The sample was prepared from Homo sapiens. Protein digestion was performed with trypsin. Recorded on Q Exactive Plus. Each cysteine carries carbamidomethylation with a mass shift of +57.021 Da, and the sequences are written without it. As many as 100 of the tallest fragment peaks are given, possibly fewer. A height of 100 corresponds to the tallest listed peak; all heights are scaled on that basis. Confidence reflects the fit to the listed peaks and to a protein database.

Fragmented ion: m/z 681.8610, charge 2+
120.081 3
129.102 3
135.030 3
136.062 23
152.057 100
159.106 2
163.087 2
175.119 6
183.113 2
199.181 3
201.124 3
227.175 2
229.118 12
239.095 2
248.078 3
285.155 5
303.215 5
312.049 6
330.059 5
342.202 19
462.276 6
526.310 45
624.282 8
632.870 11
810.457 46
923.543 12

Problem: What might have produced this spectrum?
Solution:
  LDLLGNLPGS[Phospho]KR | confident, 99%

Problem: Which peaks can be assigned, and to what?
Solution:
y1	175.119
y2	303.215
y5	624.282
b2	229.118
b3	342.202
y5-H3PO4	526.310
y8-H3PO4	810.457
y9-H3PO4	923.543
y9-H3PO4++	462.276
a2	201.124
p-H3PO4++	632.870
internal LL-CO	199.181
internal LL	227.175
internal LGN	285.155